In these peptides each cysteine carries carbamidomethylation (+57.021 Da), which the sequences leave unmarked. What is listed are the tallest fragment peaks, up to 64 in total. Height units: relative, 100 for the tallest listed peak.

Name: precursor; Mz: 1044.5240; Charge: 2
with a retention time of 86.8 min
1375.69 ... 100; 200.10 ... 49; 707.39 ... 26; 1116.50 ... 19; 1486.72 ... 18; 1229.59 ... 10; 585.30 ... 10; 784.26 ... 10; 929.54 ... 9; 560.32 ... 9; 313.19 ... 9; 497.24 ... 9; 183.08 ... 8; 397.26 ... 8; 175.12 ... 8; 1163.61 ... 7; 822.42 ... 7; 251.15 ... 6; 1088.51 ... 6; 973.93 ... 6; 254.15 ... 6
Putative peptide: AQISNAQPDDLIDFYHLK
Conf.: confident, 99%
Mods: none; Explained intensity: 78%; Bond coverage: 9 of 17; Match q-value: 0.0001; Species: Cajanus cajan
Ion assignments: 183.08 is b(2)-NH3 | 200.10 is b(2) | 251.15 is int. HL | 313.19 is b(3) | 397.26 is y(3) | 497.24 is b(5)-NH3 | 560.32 is y(4) | 585.30 is b(6) | 707.39 is y(5) | 822.42 is y(6) | 1163.61 is y(9) | 1375.69 is y(11) | 1486.72 is y(12)-NH3

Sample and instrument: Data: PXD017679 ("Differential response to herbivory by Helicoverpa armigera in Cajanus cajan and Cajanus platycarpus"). The sample under study is from Cajanus cajan. The sample: material: leaf. Cleaved with trypsin. Mass spectrometer: Q Exactive HF.